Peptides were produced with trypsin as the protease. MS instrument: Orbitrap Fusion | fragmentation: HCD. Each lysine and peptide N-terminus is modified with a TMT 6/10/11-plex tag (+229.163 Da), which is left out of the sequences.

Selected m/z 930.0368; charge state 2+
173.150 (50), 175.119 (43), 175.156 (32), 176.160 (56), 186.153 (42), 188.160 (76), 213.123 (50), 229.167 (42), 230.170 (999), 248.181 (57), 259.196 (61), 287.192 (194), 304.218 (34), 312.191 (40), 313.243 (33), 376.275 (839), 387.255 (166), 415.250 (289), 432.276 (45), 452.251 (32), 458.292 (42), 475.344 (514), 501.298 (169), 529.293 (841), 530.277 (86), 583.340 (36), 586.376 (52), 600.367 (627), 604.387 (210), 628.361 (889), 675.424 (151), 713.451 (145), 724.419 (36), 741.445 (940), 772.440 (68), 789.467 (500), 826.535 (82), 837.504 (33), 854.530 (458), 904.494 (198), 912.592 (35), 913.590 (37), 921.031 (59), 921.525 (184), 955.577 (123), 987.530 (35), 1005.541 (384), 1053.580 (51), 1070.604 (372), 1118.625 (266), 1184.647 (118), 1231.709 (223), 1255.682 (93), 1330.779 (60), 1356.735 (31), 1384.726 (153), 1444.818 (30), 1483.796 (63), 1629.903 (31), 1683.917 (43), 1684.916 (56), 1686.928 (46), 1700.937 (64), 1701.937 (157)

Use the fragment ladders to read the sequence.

The precursor at m/z 930.0368, charge 2+, has a neutral mass of 1858.059 Da.

y ladder from the C-terminus, baseline water + proton = 19.018:
y1 376.275: +357.257 = K(+229.16)
y2 475.344: +99.069 = V
y3 604.387: +129.043 = E
y4 675.424: +71.037 = A
y5 789.467: +114.043 = N
y6 904.494: +115.027 = D
y7 1005.541: +101.047 = T
y8 1118.625: +113.084 = L/I
y9 1231.709: +113.084 = L/I
y10 1330.779: +99.070 = V
y11 1444.818: +114.039 = N
Difference between MH+ and the last y ion: 414.25 = a gap (could be A + N, or G + Q, after taking off the terminal +229.16, in either order)

b ions: N-terminus first, starting mass one proton (1.007):
b1 287.192: +286.185 = G with the terminal +229.16
b2 415.250: +128.058 = Q
b3 529.293: +114.043 = N
b4 628.361: +99.068 = V
b5 741.445: +113.084 = L/I
b6 854.530: +113.085 = L/I
b7 955.577: +101.047 = T
b8 1070.604: +115.027 = D
b9 1184.647: +114.043 = N
b10 1255.682: +71.035 = A
b11 1384.726: +129.044 = E
b12 1483.796: +99.070 = V
Subtract the last b ion from the whole peptide (MH+, less water): 357.26 = K(+229.16)

The spectrum matches GQNVLLTDNAEVK, whose calculated mass is 1858.057 Da. The mass differences alone cannot distinguish L from I.

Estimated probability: 0.99
Annotated peaks:
  230.170 whole tag
  259.196 a1
  287.192 b1
  376.275 y1
  387.255 a2
  415.250 b2
  475.344 y2
  501.298 a3
  529.293 b3
  586.376 y3-H2O
  600.367 a4
  604.387 y3
  628.361 b4
  675.424 y4
  713.451 a5
  724.419 b5-NH3
  741.445 b5
  772.440 y5-NH3
  789.467 y5
  826.535 a6
  837.504 b6-NH3
  854.530 b6
  904.494 y6
  921.031 p-H2O^2
  921.525 p-NH3^2
  955.577 b7
  987.530 y7-H2O
  1005.541 y7
  1053.580 b8-NH3
  1070.604 b8
  1118.625 y8
  1184.647 b9
  1231.709 y9
  1255.682 b10
  1330.779 y10
  1356.735 a11
  1384.726 b11
  1444.818 y11
  1483.796 b12